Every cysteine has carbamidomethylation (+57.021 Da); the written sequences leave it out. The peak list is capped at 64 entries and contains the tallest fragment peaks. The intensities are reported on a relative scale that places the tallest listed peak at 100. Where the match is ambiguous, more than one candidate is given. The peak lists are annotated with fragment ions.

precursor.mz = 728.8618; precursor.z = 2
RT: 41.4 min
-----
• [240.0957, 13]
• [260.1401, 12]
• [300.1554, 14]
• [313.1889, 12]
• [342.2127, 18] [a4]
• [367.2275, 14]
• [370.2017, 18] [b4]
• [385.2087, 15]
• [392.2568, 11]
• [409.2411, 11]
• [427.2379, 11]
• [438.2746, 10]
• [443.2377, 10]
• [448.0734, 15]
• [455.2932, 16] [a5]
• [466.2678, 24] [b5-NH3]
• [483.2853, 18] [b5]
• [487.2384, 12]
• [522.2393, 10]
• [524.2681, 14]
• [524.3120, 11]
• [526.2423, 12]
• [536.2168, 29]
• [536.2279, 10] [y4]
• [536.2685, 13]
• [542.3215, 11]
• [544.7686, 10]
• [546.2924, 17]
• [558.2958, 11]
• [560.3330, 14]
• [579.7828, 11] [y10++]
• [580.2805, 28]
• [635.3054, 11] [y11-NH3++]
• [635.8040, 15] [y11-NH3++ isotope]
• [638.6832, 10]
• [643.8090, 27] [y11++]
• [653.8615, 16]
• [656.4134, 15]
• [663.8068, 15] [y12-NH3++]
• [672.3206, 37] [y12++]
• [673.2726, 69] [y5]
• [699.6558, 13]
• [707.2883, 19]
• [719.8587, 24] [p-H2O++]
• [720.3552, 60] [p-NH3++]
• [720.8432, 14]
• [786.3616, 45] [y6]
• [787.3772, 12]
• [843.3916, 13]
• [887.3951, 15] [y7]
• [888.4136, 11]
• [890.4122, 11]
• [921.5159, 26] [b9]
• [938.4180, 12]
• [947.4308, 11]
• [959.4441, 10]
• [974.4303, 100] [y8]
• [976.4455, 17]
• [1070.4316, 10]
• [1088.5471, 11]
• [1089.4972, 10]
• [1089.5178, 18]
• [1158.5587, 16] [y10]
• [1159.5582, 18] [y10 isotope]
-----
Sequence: LGQALSTLHSCNR
Confidence: 0.99
PTMs: only the fixed ones; Molecular formula: C59H101N21O20S; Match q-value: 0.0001; Precursor neutral mass: 1455.709 Da; Termini: one end was not made by the enzyme; Residues the ladder does not order: S10-R13

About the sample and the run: Conditions of this sample: organism: Macaca fascicularis; material: sperm. The protease here was trypsin. Spectra were acquired on timsTOF Pro.